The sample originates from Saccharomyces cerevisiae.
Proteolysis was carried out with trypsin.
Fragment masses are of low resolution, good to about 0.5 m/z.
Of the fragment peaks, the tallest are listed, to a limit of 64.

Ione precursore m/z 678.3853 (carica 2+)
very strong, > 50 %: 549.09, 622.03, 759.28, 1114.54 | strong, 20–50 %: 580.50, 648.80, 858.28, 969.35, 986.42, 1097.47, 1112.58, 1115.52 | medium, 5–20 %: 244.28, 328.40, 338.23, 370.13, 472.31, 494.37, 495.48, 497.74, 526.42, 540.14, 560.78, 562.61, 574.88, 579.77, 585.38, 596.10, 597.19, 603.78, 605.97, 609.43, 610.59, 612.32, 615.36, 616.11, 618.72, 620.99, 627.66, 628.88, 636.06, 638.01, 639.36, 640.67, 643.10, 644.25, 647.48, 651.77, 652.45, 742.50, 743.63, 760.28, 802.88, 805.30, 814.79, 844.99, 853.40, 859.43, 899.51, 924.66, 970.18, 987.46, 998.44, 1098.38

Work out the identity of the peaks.
244.28 y2; 370.13 b3; 472.31 y4; 585.38 y5; 622.03 y11^2; 759.28 y7; 760.28 y7 iso1; 858.28 y8; 859.43 y8 iso1; 986.42 y9; 987.46 y9 iso1; 998.44 b9; 1097.47 y10-NH3; 1098.38 y10-NH3 iso1; 1112.58 b10; 1114.54 y10; 1115.52 y10 iso1

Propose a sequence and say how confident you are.
IKQQVSSLNNPK [99%]

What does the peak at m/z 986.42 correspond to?
At m/z 986.42: y9, corresponding to the last 9 residues (QVSSLNNPK), charge 1+.

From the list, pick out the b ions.
b3, b9 and b10.

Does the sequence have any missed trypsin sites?
Uncut after K2; total 1.